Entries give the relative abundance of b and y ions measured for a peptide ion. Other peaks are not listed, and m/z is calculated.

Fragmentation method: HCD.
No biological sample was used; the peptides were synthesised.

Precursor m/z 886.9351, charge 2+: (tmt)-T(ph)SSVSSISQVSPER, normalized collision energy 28
175.119 : 0.57 y1
401.214 : 0.47 y3
411.184 : 1.00 b1
488.246 : 0.54 y4
498.216 : 0.18 b2
585.248 : 0.15 b3
587.315 : 0.14 y5
684.317 : 0.22 b4
715.373 : 0.17 y6
802.405 : 0.61 y7
915.489 : 0.17 y8
971.465 : 0.10 b7
1002.521 : 0.25 y9
1089.553 : 0.69 y10
1186.555 : 0.09 b9
1188.622 : 0.31 y11
1275.654 : 0.32 y12
1285.624 : 0.12 b10
1362.686 : 0.99 y13
1372.656 : 0.08 b11
1598.751 : 0.11 b13

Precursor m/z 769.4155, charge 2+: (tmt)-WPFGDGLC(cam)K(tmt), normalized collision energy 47
376.276 : 0.83 y1
416.250 : 1.00 b1
513.302 : 0.04 b2
536.306 : 0.74 y2
649.390 : 0.10 y3
660.371 : 0.05 b3
706.412 : 0.52 y4
717.392 : 0.01 b4
821.439 : 0.06 y5
832.419 : 0.08 b5
878.460 : 0.16 y6
889.441 : 0.03 b6
1025.529 : 0.06 y7
1122.582 : 0.11 y8

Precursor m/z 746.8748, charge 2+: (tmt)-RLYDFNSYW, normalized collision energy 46
205.097 : 0.16 y1
368.160 : 0.03 y2
386.271 : 0.25 b1
389.226 : 1.00 b4++
462.761 : 0.05 b5++
499.355 : 0.05 b2
519.782 : 0.13 b6++
662.419 : 0.11 b3
777.446 : 0.61 b4
924.514 : 0.08 b5
1038.557 : 0.07 b6

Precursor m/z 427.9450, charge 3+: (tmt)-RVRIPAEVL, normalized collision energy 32
132.102 : 0.12 y1
231.170 : 0.03 y2
321.224 : 0.01 b3++
377.766 : 0.01 b4++
461.811 : 0.09 b6++
526.332 : 1.00 b7++
575.867 : 0.08 b8++

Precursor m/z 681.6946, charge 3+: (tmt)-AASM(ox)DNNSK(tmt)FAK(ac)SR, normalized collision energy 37
175.119 : 0.17 y1
262.151 : 0.06 y2
301.207 : 0.18 b1
372.244 : 0.13 b2
432.257 : 0.04 y3
459.276 : 0.07 b3
503.294 : 0.07 y4
504.314 : 0.09 y6++
547.830 : 0.08 y7++
604.851 : 0.06 y8++
606.312 : 0.02 b4
650.362 : 0.19 y5
661.873 : 1.00 y9++
697.361 : 0.06 b9++
719.386 : 0.09 y10++
721.339 : 0.09 b5
770.895 : 0.03 b10++
792.904 : 0.01 y11++
806.414 : 0.04 b11++
836.420 : 0.02 y12++
871.938 : 0.03 y13++
891.466 : 0.03 b12++
934.982 : 0.05 b13++
1007.620 : 0.01 y6
1094.652 : 0.01 y7

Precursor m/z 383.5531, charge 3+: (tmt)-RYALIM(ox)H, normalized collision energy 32
156.077 : 1.00 y1
193.639 : 0.09 b1++
275.171 : 0.03 b2++
303.112 : 0.04 y2
310.690 : 0.16 b3++
367.232 : 0.63 b4++
386.271 : 0.03 b1
416.196 : 0.02 y3
423.774 : 0.78 b5++
497.291 : 0.08 b6++
620.372 : 0.05 b3
733.456 : 0.22 b4
846.540 : 0.08 b5

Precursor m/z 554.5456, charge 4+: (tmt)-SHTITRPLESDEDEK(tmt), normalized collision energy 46
227.634 : 0.18 b2++
278.158 : 0.14 b3++
317.202 : 0.34 b1
334.700 : 0.02 b4++
376.276 : 1.00 y1
451.256 : 0.03 b10+++
454.261 : 0.40 b2
463.274 : 0.09 b6++
505.318 : 0.53 y2
511.801 : 0.03 b7++
555.309 : 0.17 b3
568.343 : 0.05 b8++
620.345 : 0.32 y3
632.864 : 0.10 b9++
668.393 : 0.07 b4
676.380 : 0.03 b10++
733.894 : 0.23 b11++
749.388 : 0.06 y4
769.441 : 0.04 b5
774.391 : 0.02 y11++
798.415 : 0.01 b12++
830.933 : 0.01 y12++
855.928 : 0.01 b13++
864.415 : 0.02 y5
951.447 : 0.01 y6
1290.626 : 0.01 y9